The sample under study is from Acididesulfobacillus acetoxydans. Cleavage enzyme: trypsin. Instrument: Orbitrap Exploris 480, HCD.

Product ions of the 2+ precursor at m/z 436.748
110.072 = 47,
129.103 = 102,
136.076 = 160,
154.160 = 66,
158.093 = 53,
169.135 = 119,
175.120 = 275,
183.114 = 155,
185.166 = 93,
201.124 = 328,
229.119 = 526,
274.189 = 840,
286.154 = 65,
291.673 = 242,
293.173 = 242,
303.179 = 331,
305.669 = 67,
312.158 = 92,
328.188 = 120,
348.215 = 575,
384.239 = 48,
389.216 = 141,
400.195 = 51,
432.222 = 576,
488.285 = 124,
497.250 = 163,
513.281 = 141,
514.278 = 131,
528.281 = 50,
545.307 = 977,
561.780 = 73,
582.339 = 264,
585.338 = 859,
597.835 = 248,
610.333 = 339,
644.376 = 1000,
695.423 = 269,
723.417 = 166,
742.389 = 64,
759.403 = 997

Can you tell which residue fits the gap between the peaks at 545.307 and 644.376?
For a gap of 99.069, the match is valine (V), with residue mass 99.068.

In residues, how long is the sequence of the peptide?
Number of residues: 7.

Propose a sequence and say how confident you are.
- LDVLEQR	high, 99%

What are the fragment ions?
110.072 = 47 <none>,
129.103 = 102 <none>,
136.076 = 160 <none>,
154.160 = 66 <none>,
158.093 = 53 <y1-17>,
169.135 = 119 <none>,
175.120 = 275 <y1>,
183.114 = 155 <none>,
185.166 = 93 <none>,
201.124 = 328 <a2>,
229.119 = 526 <b2>,
274.189 = 840 <none>,
286.154 = 65 <y2-17>,
291.673 = 242 <none>,
293.173 = 242 <none>,
303.179 = 331 <y2>,
305.669 = 67 <none>,
312.158 = 92 <none>,
328.188 = 120 <b3>,
348.215 = 575 <none>,
384.239 = 48 <none>,
389.216 = 141 <none>,
400.195 = 51 <none>,
432.222 = 576 <y3>,
488.285 = 124 <none>,
497.250 = 163 <none>,
513.281 = 141 <none>,
514.278 = 131 <none>,
528.281 = 50 <y4-17>,
545.307 = 977 <y4>,
561.780 = 73 <none>,
582.339 = 264 <none>,
585.338 = 859 <none>,
597.835 = 248 <none>,
610.333 = 339 <none>,
644.376 = 1000 <y5>,
695.423 = 269 <none>,
723.417 = 166 <none>,
742.389 = 64 <none>,
759.403 = 997 <y6>
Further peaks fit a co-eluting peptide: IGGREPIPVDVR [z=3] - 274.19 y2; 384.24 b4; 389.22 y3; 488.29 y4; 513.28 b5; 585.34 y5; 610.33 b6; 723.42 b7